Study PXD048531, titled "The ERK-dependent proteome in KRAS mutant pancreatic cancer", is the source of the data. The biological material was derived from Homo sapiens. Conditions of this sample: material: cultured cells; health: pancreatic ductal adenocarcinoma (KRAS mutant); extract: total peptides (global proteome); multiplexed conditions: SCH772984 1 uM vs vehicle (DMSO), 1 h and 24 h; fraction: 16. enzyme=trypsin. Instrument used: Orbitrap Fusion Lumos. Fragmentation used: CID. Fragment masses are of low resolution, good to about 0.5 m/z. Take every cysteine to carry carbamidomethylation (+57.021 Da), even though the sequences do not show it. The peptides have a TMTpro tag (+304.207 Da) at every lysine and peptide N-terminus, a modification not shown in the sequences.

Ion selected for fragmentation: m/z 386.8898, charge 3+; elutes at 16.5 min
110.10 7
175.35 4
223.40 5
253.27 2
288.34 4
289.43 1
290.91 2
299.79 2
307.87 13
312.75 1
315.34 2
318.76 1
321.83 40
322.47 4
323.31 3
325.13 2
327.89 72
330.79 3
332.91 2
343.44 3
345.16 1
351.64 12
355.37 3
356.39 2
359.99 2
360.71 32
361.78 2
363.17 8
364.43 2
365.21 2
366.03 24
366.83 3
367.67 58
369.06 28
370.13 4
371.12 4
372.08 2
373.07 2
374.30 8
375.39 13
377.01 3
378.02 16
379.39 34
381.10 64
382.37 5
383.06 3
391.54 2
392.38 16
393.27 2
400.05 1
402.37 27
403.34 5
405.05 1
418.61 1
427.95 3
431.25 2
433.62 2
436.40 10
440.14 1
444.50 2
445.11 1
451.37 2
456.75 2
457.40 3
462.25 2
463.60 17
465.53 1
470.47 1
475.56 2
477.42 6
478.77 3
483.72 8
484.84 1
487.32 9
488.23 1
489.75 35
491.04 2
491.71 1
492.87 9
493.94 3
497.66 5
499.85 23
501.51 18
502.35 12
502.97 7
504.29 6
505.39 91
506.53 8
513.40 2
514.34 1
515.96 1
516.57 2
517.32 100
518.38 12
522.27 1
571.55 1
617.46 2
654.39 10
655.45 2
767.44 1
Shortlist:
  SLHDNLR, 99%
Mods: only the fixed ones; Elemental formula: C43[13C]7H84N14[15N]2O15; Calculated mass: 1157.6478 Da; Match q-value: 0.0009; Protein's organism: Homo sapiens; Order not shown by the fragments: none
Labelled peaks: [(288.34, "y2+"), (402.37, "y3+"), (517.32, "y4+"), (654.39, "y5+"), (327.89, "y5++"), (392.38, "b1+"), (505.39, "b2+"), (321.83, "b3++"), (379.39, "b4++"), (436.40, "b5++"), (492.87, "b6++"), (375.39, "y6-H2O++"), (487.32, "b2-H2O+"), (477.42, "a2+"), (381.10, "p-H2O+++"), (110.10, "imm. H"), (393.27, "b1+ M+1"), (403.34, "y3+ M+1"), (488.23, "b2-H2O+ M+1"), (506.53, "b2+ M+1"), (518.38, "y4+ M+1"), (655.45, "y5+ M+1")]